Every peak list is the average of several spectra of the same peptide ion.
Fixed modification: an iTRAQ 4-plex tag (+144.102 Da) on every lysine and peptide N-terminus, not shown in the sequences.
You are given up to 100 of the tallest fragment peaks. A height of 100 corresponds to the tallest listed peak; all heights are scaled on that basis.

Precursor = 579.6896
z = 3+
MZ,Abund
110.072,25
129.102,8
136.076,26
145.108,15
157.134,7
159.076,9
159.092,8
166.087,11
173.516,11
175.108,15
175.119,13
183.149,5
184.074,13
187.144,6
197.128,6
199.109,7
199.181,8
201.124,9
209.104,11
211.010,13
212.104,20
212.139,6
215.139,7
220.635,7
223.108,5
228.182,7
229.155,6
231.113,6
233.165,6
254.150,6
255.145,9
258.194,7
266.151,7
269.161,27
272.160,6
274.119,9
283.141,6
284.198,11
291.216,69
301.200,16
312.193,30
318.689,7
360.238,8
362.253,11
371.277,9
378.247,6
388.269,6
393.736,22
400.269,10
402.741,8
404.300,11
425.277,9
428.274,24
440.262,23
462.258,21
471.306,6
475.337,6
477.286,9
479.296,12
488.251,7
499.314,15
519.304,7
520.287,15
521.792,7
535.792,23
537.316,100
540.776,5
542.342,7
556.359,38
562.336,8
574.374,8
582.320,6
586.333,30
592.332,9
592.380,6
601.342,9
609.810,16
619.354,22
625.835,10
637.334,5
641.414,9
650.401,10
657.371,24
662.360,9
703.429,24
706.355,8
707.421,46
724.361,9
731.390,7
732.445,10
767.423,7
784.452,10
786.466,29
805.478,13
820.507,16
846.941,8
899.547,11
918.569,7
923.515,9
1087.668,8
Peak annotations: 175.119 is y1 +R, 440.262 is y4 +PAP, 220.635 is y4^2+, 537.316 is y5 +P, 269.161 is y5^2+, 650.401 is y6 +I, 707.421 is y7 +G, 820.507 is y8 +I, 258.194 is b1 +L, 371.277 is b2 +L, 556.359 is b4 +GQ, 703.429 is b5 +F, 1087.668 is b9, 255.145 is y2-NH3, 520.287 is y5-NH3, 786.466 is b6-H2O, 899.547 is b7-H2O, 266.151 is int(PPA), 284.198 is int(LIG), 145.108 is whole tag
Hits: {"LLGQFTLIGIPPAPR": "99%"}
Mods: only the fixed ones; Residues the ladder does not order: G3-Q4, T6-L7, P12-P14

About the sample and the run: Organism: Plasmodium falciparum. The spectra were recorded with HCD fragmentation.